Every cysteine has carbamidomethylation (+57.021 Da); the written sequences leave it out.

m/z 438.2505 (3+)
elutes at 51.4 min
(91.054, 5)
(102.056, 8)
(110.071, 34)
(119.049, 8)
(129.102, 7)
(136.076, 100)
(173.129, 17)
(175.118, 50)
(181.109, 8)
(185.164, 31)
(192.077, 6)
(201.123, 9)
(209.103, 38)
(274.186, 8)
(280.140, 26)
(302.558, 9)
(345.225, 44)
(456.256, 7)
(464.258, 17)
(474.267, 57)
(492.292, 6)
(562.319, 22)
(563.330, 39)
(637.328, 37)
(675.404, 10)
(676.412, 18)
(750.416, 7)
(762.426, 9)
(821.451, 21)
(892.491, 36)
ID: VIAHAALYEAVR
Match probability: 99%
Monoisotopic mass: 1311.7299 Da; Error: -0.2 ppm; Explained intensity: 83%; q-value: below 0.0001; Source protein: Amidohydrolase (DC432_14890, A0A2T7VZK8); Protein positions: 187-198; Observed mass: 1311.730 Da; Residues whose order the peaks leave open: V1-H4
Fragment matches:
m/z 175.118: y1
m/z 274.186: y2
m/z 345.225: y3
m/z 474.267: y4
m/z 637.328: y5
m/z 750.416: y6
m/z 821.451: y7
m/z 892.491: y8
m/z 492.292: b5
m/z 563.330: b6
m/z 676.412: b7
m/z 456.256: y4-H2O
m/z 185.164: a2
m/z 181.109: internal AH-CO
m/z 209.103: internal AH
m/z 280.140: internal AHA
m/z 102.056: imm(E)
m/z 110.071: imm(H)
m/z 136.076: imm(Y)

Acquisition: The biological source of the sample is Microbacterium sp. Sample details: strain: Viu2A. Protease: trypsin. The peptides were measured on Q Exactive HF.